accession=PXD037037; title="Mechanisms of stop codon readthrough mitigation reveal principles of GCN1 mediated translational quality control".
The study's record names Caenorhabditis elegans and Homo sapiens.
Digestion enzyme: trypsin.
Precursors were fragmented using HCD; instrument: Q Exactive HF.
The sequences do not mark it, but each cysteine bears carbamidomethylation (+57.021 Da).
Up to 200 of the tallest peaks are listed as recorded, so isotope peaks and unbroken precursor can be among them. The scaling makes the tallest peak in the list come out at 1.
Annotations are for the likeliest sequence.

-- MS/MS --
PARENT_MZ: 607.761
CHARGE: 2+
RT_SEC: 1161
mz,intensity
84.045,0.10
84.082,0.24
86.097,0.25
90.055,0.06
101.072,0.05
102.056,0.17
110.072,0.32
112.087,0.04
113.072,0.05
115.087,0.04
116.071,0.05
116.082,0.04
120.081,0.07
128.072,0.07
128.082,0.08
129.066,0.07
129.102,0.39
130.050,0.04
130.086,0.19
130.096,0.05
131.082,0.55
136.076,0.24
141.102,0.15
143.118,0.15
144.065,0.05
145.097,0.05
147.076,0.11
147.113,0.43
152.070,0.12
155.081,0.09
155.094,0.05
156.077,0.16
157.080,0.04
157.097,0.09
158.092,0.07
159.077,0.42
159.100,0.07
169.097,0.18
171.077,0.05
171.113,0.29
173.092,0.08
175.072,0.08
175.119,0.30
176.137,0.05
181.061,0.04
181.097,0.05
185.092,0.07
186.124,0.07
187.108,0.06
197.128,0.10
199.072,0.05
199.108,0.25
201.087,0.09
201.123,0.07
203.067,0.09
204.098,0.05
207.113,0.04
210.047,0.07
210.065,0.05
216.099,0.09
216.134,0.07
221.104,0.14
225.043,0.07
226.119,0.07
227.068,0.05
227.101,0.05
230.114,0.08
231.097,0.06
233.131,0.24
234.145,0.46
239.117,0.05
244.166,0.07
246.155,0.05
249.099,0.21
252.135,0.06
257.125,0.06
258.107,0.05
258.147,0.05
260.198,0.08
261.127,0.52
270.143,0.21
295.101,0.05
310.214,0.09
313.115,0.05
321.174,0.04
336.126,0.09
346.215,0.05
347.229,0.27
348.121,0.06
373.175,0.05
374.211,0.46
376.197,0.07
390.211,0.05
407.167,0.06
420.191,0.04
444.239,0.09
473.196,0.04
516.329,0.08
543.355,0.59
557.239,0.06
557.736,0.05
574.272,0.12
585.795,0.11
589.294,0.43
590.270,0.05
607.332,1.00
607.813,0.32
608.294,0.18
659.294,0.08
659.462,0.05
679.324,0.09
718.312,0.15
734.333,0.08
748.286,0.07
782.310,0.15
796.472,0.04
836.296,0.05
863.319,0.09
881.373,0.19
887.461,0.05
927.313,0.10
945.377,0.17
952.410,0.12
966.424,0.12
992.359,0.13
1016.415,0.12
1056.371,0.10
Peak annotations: 175.119 (y1); 171.113 (a2); 199.108 (b2); 136.076 (Y immonium); 270.143 (b3); 881.373 (y8-CH4SO); 945.377 (y8); 782.310 (y7); 718.312 (y7-CH4SO); 952.410 (y9-CH4SO); 1016.415 (y9); 376.197 (y3); 158.092 (y1-NH3); 252.135 (b3-H2O); 557.239 (y10^2); 181.097 (b2-H2O); 557.736 (y10^2 M+1); 112.087 (R-NH3 immonium); 473.196 (y8^2)
Possible peptides:
- TPAYGSM(+15.99)DNSR (fairly high, 90%)
Elemental formula: C48H75N15O20S; Backbone bonds with an ion: 6 of 10; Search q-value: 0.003; From protein: Transcription elongation factor SPT5 (spt-5, Q21338); Species: Caenorhabditis elegans